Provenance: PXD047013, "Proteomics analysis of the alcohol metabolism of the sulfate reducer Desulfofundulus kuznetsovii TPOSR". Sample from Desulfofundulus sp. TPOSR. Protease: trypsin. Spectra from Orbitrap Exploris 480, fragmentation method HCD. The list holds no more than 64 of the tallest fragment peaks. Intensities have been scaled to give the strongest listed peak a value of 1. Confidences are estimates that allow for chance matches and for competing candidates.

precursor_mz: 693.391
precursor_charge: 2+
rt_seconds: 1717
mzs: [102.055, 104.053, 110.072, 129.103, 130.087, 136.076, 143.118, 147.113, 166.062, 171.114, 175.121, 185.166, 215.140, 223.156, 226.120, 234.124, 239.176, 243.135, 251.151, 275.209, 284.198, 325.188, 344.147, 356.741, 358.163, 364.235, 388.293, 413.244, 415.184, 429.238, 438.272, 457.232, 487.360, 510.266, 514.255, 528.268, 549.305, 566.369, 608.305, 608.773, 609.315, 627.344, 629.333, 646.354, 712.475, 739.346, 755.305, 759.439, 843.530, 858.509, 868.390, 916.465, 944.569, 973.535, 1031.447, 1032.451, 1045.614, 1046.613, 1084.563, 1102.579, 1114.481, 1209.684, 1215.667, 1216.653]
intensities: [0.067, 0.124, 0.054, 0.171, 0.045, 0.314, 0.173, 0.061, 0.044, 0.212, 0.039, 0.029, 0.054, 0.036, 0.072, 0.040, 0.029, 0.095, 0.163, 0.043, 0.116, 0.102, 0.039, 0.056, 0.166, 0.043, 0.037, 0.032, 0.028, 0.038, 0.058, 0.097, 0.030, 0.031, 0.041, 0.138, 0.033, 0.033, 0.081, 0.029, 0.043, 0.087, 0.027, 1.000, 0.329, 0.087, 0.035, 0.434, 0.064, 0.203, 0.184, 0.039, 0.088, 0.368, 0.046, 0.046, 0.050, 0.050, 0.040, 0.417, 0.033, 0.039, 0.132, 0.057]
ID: AVIEDVLPSTVSR [0.99]
Modifications: none; Chemical formula: C60H104N16O21; Explained intensity: 57%; From protein: CRISPR-associated protein TM1802 (Cas_TM1802) (SAMN02745219_03415, A0A1M6MEN3); Residues: 427-439; Neutral mass: 1384.767 Da
Marked peaks:
| m/z | ion |
|---|---|
| 175.121 | y1 |
| 549.305 | y5 |
| 646.354 | y6 |
| 759.439 | y7 |
| 858.509 | y8 |
| 973.535 | y9 |
| 1102.579 | y10 |
| 1215.667 | y11 |
| 171.114 | b2 |
| 284.198 | b3 |
| 413.244 | b4 |
| 528.268 | b5 |
| 627.344 | b6 |
| 629.333 | y6-NH3 |
| 1084.563 | y10-H2O |
| 143.118 | a2 |
| 215.140 | int IE-CO |
| 243.135 | int IE |
| 344.147 | int EDV |
| 358.163 | int IED |
| 457.232 | int VIED |
| 102.055 | imm(E) |
Likely co-fragmented peptide: LHLDEMEYTTMPQVLKK (3+), giving y1 147.113, b2 251.151, y2 275.209, b3 364.235, y3 388.293, y4 487.360, b5 608.305, y6 712.475, b6 739.346, b7 868.390, y8 944.569, y9 1045.614